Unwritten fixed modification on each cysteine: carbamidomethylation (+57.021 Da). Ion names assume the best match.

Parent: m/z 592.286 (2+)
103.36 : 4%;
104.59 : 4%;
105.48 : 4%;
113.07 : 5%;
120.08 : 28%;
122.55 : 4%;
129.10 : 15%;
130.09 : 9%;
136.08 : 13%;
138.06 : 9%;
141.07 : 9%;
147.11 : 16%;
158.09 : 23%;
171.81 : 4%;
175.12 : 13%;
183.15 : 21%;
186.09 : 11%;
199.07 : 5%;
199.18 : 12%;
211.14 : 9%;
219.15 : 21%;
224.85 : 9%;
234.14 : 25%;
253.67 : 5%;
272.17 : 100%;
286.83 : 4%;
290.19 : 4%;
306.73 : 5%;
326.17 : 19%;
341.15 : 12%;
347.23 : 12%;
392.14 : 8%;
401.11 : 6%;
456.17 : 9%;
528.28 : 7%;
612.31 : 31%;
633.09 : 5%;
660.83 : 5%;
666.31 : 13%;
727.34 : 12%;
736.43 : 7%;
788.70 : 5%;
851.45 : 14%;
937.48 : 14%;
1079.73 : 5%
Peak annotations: 120.08: immonium F; 129.10: y1-H2O; 130.09: y1-NH3; 147.11: y1; 158.09: a2; 186.09: b2; 234.14: y2; 347.23: y3; 392.14: int(DEF); 736.43: y6; 851.45: y7
Rank 1: NAM(ox)DEFLISK (confidence 0.99)
PTMs: oxidation on M3; Explained intensity: 29%; Cleavages seen: 6 of 9; Measured neutral mass: 1182.557 Da

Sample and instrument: Enzyme: trypsin. Recorded with HCD fragmentation (instrument: Q Exactive HF).